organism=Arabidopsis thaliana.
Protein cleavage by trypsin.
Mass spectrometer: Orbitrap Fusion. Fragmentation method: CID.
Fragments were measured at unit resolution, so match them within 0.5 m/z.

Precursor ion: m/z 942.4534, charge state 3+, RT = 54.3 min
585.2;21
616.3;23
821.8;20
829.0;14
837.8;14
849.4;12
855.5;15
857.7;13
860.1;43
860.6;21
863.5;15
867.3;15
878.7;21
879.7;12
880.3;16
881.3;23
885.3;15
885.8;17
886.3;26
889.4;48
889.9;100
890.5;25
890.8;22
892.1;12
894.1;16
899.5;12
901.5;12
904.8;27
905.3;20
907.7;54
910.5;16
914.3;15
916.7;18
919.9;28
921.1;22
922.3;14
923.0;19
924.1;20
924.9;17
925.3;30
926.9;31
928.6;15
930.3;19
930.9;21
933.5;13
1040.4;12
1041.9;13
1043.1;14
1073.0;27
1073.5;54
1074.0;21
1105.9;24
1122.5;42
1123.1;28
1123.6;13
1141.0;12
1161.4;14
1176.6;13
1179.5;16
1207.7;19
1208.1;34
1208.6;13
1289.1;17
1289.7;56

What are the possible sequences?
FTYGLVMEEITTRDESSHIAANGQR
Probability: 0.99

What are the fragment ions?
y(23)+++: 860.1
y(20)++: 1122.5
y(19)++: 1073.0
y(6): 616.3
y(16)++: 878.7
y(15)++: 821.8
y(22)++: 1207.7
y(23)++: 1289.1
b(14)++: 829.0
b(21)++: 1176.6
b(20)++: 1141.0

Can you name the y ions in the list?
y6, y15, y16, y19, y20, y22 and y23.

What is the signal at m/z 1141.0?
Identity of m/z 1141.0: b(20)++ - the first 20 residues (FTYGLVMEEITTRDESSHIA), charge 2+.

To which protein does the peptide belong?
Protein TOC75-3, chloroplastic (TOC75-3, Q9STE8), residues 579 to 603; it is shared, with other genes numbering 3.